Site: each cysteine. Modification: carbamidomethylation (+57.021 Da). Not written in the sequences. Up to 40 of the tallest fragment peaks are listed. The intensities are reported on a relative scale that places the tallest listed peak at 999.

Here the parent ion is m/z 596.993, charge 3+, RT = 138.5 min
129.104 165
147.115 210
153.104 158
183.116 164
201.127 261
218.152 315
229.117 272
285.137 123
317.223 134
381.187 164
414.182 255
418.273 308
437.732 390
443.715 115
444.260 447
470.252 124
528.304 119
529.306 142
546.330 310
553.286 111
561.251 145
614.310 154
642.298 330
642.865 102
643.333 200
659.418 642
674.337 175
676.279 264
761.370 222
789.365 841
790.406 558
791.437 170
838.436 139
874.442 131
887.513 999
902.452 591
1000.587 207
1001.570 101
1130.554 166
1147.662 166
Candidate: LDFEHFLPMLQTVAK
Probability: 0.99
Next best: none
PTMs: none; Molecular formula: C84H129N19O22S; Share of listed intensity explained: 72%; Backbone bonds with an ion: 12 of 14; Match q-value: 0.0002; Taxon: Homo sapiens; Termini: one end was not made by the enzyme; Residues whose order the peaks leave open: F3-E4, P8-M9
Identified fragments:
y1: 147.12
y2: 218.15
y3: 317.22
y4: 418.27
y5: 546.33
y6: 659.42
y8: 887.51
y8^2+: 444.26
y9: 1000.59
y10: 1147.66
y11^2+: 642.87
y14^2+: 838.44
b2: 229.12
b5: 642.30
b6: 789.37
b7: 902.45
b9: 1130.55
y1-H2O: 129.10
y5-NH3: 529.31
a2: 201.13
a6: 761.37
HF internal: 285.14
FEH internal: 414.18
PMLQ internal: 470.25
FEHF internal: 561.25

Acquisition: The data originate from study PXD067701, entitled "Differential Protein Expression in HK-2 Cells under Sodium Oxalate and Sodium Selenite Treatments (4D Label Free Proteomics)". In terms of species, the sample is from Homo sapiens. Enzyme used for proteolysis: trypsin. The fragmentation method was HCD, and the measurements were made on Q Exactive.